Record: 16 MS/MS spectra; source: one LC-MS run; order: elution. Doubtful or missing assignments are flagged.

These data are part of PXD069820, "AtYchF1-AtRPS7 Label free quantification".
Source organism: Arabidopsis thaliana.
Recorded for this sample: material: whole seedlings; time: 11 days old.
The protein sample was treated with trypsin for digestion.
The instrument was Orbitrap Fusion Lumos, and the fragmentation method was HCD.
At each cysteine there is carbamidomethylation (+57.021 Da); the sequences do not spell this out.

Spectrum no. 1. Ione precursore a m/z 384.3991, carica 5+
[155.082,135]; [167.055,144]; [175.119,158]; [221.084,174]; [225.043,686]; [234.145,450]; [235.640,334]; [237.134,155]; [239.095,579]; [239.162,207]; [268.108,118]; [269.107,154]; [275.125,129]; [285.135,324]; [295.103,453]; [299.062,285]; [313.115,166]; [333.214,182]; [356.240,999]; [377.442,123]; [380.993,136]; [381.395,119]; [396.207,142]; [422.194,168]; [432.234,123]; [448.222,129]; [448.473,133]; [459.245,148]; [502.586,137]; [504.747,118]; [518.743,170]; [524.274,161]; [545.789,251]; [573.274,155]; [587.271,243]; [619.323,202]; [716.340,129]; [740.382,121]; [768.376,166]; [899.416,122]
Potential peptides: {"KFHHMFTERPHHVSK": "90%"}
Intensity explained: 24%
Bond coverage: 6 of 14
Annotated peaks:
| m/z | ion |
|---|---|
| 234.145 | y(2) |
| 235.640 | y(4)^2+ |
| 333.214 | y(3) |
| 380.993 | precursor-17^5+ |
| 396.207 | b(3)-17 |
| 422.194 | internal FHH |
| 502.586 | y(12)^3+ |
| 545.789 | y(9)^2+ |
| 619.323 | y(10)^2+ |
| 716.340 | b(11)-17^2+ |

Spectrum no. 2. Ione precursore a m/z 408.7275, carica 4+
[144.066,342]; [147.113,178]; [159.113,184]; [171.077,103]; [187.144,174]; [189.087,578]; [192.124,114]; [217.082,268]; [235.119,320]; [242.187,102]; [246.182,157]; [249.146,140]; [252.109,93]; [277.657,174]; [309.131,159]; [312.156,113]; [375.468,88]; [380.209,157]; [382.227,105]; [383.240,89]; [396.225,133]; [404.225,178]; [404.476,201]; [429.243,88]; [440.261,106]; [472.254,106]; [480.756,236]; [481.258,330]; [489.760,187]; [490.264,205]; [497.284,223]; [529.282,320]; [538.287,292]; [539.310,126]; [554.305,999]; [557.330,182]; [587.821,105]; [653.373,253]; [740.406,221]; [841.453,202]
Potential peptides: {"DTLKVPHTSVGGGHVK": "99%"}
Intensity explained: 82%
Bond coverage: 13 of 15
Protein's organism: Arabidopsis thaliana
Annotated peaks:
| m/z | ion |
|---|---|
| 147.113 | y(1) |
| 189.087 | a(2) |
| 192.124 | y(3)^2+ |
| 217.082 | b(2) |
| 235.119 | internal PH |
| 242.187 | internal LK |
| 246.182 | y(2) |
| 249.146 | y(5)^2+ |
| 252.109 | internal GGH |
| 277.657 | y(6)^2+ |
| 309.131 | internal GGGH |
| 312.156 | b(3)-18 |
| 383.240 | y(3) |
| 396.225 | b(7)^2+ |
| 404.225 | precursor-18^4+ |
| 404.476 | precursor-17^4+ |
| 440.261 | y(4) |
| 480.756 | y(10)-18^2+ |
| 481.258 | b(9)-18^2+ |
| 489.760 | y(10)^2+ |
| 490.264 | b(9)^2+ |
| 497.284 | y(5) |
| 529.282 | y(11)-18^2+ |
| 538.287 | y(11)^2+ |
| 554.305 | y(6) |
| 557.330 | b(5) |
| 587.821 | y(12)^2+ |
| 653.373 | y(7) |
| 740.406 | y(8) |
| 841.453 | y(9) |

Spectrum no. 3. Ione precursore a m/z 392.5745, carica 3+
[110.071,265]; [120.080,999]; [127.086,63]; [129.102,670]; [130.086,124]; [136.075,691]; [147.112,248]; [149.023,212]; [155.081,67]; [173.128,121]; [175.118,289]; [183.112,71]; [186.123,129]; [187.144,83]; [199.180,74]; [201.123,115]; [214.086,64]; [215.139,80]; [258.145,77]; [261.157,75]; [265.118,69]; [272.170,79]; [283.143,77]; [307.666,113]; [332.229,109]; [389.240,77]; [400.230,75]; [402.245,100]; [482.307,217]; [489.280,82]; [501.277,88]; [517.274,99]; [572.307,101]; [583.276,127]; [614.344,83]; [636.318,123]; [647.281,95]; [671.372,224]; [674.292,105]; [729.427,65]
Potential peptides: {"KAIIMHPLPR": "90%"}
Intensity explained: 14%
Bond coverage: 3 of 9
Annotated peaks:
| m/z | ion |
|---|---|
| 110.071 | Imm-H |
| 175.118 | y(1) |
| 183.112 | b(2)-17 |
| 272.170 | y(2) |
| 482.307 | y(4) |

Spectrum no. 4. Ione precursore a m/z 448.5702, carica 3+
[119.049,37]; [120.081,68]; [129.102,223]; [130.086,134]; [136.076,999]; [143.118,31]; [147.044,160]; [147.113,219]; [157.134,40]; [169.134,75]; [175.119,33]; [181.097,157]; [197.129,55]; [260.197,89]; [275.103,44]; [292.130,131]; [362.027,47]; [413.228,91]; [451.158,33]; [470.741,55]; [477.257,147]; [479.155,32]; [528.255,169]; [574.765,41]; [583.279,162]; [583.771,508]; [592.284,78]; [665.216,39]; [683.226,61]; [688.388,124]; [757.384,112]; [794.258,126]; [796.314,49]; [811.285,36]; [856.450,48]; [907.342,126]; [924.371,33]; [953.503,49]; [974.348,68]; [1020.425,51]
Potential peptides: {"YQVPVSEHGTVK": "90%"}
Intensity explained: 44%
Bond coverage: 5 of 11
Annotated peaks:
| m/z | ion |
|---|---|
| 129.102 | y(1)-18 |
| 130.086 | y(1)-17 |
| 136.076 | Imm-Y |
| 147.113 | y(1) |
| 275.103 | b(2)-17 |
| 292.130 | b(2) |
| 477.257 | y(9)^2+ |
| 757.384 | y(7) |
| 856.450 | y(8) |
| 953.503 | y(9) |

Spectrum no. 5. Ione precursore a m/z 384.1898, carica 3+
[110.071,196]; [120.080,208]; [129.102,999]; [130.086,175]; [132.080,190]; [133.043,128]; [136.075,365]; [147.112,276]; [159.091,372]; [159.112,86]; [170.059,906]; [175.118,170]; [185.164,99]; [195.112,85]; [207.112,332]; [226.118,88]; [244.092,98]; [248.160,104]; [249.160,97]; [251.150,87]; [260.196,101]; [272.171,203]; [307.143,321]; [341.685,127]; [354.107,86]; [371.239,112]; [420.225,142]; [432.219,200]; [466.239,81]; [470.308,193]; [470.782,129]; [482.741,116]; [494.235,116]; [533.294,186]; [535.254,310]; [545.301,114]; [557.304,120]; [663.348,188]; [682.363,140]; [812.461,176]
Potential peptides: {"WDSVKDICK": "99%"}
Intensity explained: 37%
Bond coverage: 6 of 8
Annotated peaks:
| m/z | ion |
|---|---|
| 129.102 | y(1)-18 |
| 130.086 | y(1)-17 |
| 133.043 | Imm-C(cam) |
| 147.112 | y(1) |
| 159.091 | Imm-W |
| 307.143 | y(2) |
| 420.225 | y(3) |
| 482.741 | y(8)^2+ |
| 535.254 | y(4) |
| 663.348 | y(5) |

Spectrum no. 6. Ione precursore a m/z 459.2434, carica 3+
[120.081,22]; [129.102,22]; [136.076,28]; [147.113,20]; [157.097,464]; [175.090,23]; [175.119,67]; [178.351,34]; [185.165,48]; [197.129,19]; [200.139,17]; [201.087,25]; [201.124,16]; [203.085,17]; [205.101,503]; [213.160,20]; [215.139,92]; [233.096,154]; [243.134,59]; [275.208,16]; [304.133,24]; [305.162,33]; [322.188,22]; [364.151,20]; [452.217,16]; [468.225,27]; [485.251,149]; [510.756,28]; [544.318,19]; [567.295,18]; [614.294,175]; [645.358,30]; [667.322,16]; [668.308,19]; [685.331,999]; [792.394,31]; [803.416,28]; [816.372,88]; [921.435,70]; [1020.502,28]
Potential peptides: {"LEIVECDLEKK": "90%"}
Intensity explained: 11%
Bond coverage: 6 of 10
Annotated peaks:
| m/z | ion |
|---|---|
| 129.102 | y(1)-18 |
| 147.113 | y(1) |
| 215.139 | a(2) |
| 243.134 | b(2) |
| 275.208 | y(2) |
| 452.217 | y(7)-18^2+ |
| 510.756 | y(8)^2+ |
| 567.295 | y(9)^2+ |
| 792.394 | y(6) |
| 921.435 | y(7) |
| 1020.502 | y(8) |

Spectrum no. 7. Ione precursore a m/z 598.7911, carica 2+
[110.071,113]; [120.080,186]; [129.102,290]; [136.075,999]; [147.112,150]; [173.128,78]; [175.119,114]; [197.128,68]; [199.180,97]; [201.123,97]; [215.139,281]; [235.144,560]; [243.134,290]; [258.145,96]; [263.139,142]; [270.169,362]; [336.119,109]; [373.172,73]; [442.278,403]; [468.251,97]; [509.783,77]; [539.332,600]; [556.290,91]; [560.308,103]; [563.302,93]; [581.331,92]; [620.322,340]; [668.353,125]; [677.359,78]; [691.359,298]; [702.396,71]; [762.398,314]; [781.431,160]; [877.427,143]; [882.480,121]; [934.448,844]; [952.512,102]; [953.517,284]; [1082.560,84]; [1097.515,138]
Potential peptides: {"VYGDAAGSMLGR": "99%"}
Intensity explained: 47%
Bond coverage: 8 of 11
Annotated peaks:
| m/z | ion |
|---|---|
| 136.075 | Imm-Y |
| 175.119 | y(1) |
| 235.144 | a(2) |
| 263.139 | b(2) |
| 336.119 | internal YGD |
| 563.302 | y(5) |
| 620.322 | y(6) |
| 691.359 | y(7) |
| 762.398 | y(8) |
| 877.427 | y(9) |
| 934.448 | y(10) |
| 1097.515 | y(11) |

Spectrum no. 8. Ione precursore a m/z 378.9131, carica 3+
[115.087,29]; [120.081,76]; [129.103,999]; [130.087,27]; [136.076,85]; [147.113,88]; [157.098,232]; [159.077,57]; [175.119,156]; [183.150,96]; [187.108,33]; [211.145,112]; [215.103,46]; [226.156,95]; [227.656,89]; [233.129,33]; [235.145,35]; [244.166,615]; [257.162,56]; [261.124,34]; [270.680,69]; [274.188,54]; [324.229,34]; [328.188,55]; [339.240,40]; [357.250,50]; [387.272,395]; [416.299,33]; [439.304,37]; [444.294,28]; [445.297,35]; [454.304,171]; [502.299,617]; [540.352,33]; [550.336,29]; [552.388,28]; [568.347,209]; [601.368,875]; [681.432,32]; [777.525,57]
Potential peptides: {"TGAKPLLPLPK": "99%"}
Intensity explained: 46%
Bond coverage: 7 of 10
Annotated peaks:
| m/z | ion |
|---|---|
| 129.103 | y(1)-18 |
| 130.087 | y(1)-17 |
| 147.113 | y(1) |
| 159.077 | b(2) |
| 226.156 | y(2)-18 |
| 227.656 | y(4)^2+ |
| 244.166 | y(2) |
| 257.162 | internal GAK |
| 324.229 | internal PLL |
| 339.240 | y(3)-18 |
| 357.250 | y(3) |
| 454.304 | y(4) |
| 540.352 | a(6) |
| 550.336 | b(6)-18 |
| 568.347 | b(6) |
| 681.432 | b(7) |
| 777.525 | y(7) |

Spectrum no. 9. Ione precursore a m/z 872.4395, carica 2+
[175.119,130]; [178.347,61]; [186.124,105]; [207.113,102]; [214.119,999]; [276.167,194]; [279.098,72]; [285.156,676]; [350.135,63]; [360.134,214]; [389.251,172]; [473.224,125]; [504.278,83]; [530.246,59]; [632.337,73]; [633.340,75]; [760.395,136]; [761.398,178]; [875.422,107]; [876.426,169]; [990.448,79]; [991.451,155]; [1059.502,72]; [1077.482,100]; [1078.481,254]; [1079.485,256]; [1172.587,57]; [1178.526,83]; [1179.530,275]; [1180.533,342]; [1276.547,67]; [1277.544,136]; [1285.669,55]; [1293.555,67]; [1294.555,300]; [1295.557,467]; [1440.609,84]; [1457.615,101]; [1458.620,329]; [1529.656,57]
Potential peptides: {"CAQVLLDAGANANAIDK": "90%"}
Intensity explained: 6%
Bond coverage: 4 of 16
Annotated peaks:
| m/z | ion |
|---|---|
| 360.134 | b(3) |
| 1059.502 | y(11) |
| 1172.587 | y(12) |
| 1285.669 | y(13) |

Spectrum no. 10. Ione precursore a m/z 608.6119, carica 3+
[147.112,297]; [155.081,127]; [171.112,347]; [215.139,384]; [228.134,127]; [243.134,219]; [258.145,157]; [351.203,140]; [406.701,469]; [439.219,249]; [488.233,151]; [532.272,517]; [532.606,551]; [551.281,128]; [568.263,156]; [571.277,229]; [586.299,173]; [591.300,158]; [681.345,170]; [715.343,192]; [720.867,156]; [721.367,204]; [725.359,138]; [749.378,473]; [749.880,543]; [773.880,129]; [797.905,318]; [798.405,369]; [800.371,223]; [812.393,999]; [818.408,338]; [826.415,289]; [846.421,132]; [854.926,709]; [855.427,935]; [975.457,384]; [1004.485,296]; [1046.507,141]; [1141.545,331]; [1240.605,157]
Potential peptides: {"CSAQSMLFVHENWSK": "60%", "something unlisted": "40%"}
Annotated peaks:
| m/z | ion |
|---|---|
| 147.112 | y(1) |
| 800.371 | y(6) |
| 1046.507 | y(8) |
Likely interfering peptide: LGGPGSIVHWHLEYEK/3 at m/z 607.98, with b(2) 171.112, b(3) 228.134, y(3) 439.219, y(4) 568.263, y(5) 681.345, y(6) 818.408, y(7) 1004.485, y(8) 1141.545, y(9) 1240.605

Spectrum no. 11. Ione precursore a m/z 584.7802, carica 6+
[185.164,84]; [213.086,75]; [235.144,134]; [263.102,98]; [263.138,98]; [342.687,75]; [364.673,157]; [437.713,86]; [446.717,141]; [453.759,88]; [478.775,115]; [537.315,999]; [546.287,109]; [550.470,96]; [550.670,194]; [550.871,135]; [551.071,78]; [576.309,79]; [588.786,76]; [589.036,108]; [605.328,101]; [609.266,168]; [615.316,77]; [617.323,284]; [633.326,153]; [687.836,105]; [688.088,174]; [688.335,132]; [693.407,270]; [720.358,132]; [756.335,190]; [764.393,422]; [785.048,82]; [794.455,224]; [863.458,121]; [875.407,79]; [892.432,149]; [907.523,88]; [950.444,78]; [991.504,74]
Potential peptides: {"DENHLFPDAIGHHIQGVTVHDGEWDSHEAIK": "60%", "something unlisted": "40%"}
Annotated peaks:
| m/z | ion |
|---|---|
| 342.687 | y(6)^2+ |
| 609.266 | b(5) |
| 756.335 | b(6) |
Likely interfering peptide: FDLTGVPPAPR/2 at m/z 585.32, with b(2) 263.102, y(5) 537.315, b(6) 633.326, y(7) 693.407, y(8) 794.455

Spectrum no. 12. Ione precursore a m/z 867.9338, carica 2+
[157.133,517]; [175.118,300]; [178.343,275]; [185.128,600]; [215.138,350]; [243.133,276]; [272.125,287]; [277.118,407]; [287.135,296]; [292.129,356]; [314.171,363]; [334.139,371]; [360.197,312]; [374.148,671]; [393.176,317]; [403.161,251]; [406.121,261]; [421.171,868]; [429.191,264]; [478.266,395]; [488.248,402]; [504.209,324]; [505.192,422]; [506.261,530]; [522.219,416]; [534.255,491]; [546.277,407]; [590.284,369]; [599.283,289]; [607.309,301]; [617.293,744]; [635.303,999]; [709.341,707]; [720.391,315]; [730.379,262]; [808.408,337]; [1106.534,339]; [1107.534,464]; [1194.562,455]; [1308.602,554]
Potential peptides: {"AIELNSNNAVYWANR": "99%"}
Intensity explained: 30%
Bond coverage: 10 of 14
Annotated peaks:
| m/z | ion |
|---|---|
| 157.133 | a(2) |
| 175.118 | y(1) |
| 185.128 | b(2) |
| 314.171 | b(3) |
| 360.197 | y(3) |
| 546.277 | y(4) |
| 709.341 | y(5) |
| 808.408 | y(6) |
| 1107.534 | y(9) |
| 1194.562 | y(10) |
| 1308.602 | y(11) |

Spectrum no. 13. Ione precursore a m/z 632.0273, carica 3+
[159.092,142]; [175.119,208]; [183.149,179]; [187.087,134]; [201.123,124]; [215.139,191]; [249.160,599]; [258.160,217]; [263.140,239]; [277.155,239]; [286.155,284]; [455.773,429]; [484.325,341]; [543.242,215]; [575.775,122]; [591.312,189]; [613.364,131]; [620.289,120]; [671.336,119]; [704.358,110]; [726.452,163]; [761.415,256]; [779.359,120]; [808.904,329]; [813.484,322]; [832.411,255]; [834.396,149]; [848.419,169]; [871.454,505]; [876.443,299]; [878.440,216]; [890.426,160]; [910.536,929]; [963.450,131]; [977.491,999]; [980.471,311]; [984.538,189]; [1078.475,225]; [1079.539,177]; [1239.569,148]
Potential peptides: {"SLKPTATGDIPSLEPVLR": "90%"}
Intensity explained: 34%
Bond coverage: 8 of 17
Annotated peaks:
| m/z | ion |
|---|---|
| 175.119 | y(1) |
| 201.123 | b(2) |
| 455.773 | y(8)^2+ |
| 484.325 | y(4) |
| 543.242 | internal PTATGD |
| 613.364 | y(5) |
| 726.452 | y(6) |
| 813.484 | y(7) |
| 871.454 | b(9) |
| 910.536 | y(8) |
| 984.538 | b(10) |

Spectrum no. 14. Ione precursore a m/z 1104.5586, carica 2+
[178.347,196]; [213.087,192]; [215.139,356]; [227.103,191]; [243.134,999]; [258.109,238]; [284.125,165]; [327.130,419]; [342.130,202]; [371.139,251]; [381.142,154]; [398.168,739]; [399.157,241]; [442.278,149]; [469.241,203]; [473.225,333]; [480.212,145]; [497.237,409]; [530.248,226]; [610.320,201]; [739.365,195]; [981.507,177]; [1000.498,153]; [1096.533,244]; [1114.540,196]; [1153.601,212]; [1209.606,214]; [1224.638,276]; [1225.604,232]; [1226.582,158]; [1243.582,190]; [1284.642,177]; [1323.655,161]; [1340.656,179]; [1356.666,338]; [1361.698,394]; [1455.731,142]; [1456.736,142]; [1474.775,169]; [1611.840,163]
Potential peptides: {"LEIPDNAVLENKDINGPEDL": "90%"}
Intensity explained: 56%
Bond coverage: 8 of 19
Annotated peaks:
| m/z | ion |
|---|---|
| 215.139 | a(2) |
| 243.134 | b(2) |
| 284.125 | internal GPE |
| 327.130 | internal PDN |
| 342.130 | internal PED |
| 398.168 | internal PDNA |
| 473.225 | y(4) |
| 497.237 | internal PDNAV |
| 530.248 | y(5) |
| 610.320 | internal PDNAVL |
| 739.365 | y(7)-18 |
| 1000.498 | y(9) |
| 1096.533 | y(10)-18 |
| 1114.540 | y(10) |
| 1243.582 | y(11) |
| 1356.666 | y(12) |
| 1455.731 | y(13) |
| 1456.736 | y(13) M+1 |
Likely interfering peptide: EMQEVEGQTDEVVLDHLHATAFQYTPLGR/3 at m/z 1105.20, with y(4) 442.278, y(10) 1153.601, y(11) 1224.638, y(12) 1361.698, y(13) 1474.775, y(14) 1611.840

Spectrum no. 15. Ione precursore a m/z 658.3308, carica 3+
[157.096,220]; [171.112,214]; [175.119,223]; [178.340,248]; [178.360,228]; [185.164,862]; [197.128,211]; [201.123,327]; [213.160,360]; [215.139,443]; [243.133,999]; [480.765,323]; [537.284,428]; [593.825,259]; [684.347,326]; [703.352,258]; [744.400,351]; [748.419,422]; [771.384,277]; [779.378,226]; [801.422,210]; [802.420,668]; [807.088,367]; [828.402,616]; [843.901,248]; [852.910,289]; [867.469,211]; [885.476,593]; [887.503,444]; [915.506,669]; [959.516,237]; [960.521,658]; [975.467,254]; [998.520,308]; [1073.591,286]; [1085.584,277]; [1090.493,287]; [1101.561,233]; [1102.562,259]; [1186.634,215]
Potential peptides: {"GVLEQIDKDFGSFTNFR": "99%"}
Intensity explained: 23%
Bond coverage: 8 of 16
Annotated peaks:
| m/z | ion |
|---|---|
| 157.096 | b(2) |
| 175.119 | y(1) |
| 537.284 | y(4) |
| 684.347 | y(5) |
| 771.384 | y(6) |
| 779.378 | y(13)-17^2+ |
| 828.402 | y(7) |
| 843.901 | y(14)-17^2+ |
| 975.467 | y(8) |
| 998.520 | b(9) |
| 1090.493 | y(9) |
Likely interfering peptide: VINDRFGIVEGLMTTVHSITATQK/4 at m/z 658.36, with b(2) 213.160, y(7) 748.419, b(7) 802.420, y(8) 885.476, b(8) 915.506

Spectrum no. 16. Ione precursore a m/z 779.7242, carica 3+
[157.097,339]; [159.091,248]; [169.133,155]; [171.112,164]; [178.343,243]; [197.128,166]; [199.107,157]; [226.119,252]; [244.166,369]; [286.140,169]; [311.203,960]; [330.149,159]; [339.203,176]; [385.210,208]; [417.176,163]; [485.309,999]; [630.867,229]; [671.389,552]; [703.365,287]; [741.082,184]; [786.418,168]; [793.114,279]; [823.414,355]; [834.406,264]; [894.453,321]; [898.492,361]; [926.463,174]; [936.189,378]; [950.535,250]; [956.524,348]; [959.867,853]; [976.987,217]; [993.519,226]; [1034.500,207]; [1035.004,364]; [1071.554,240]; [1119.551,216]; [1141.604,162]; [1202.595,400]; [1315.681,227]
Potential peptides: {"VGLDTAEAQHLMDGLDWPGAIK": "99%"}
Intensity explained: 45%
Bond coverage: 12 of 21
Annotated peaks:
| m/z | ion |
|---|---|
| 157.097 | b(2) |
| 159.091 | Imm-W |
| 226.119 | internal PGA |
| 286.140 | internal GLD |
| 339.203 | internal PGAI |
| 385.210 | b(4) |
| 485.309 | y(5) |
| 671.389 | y(6) |
| 786.418 | y(7) |
| 926.463 | y(17)^2+ |
| 956.524 | y(9) |
| 976.987 | y(18)^2+ |
| 1034.500 | y(19)^2+ |
| 1035.004 | y(19)^2+ M+1 |
| 1071.554 | y(10) |
| 1119.551 | y(21)^2+ |
| 1202.595 | y(11) |
| 1315.681 | y(12) |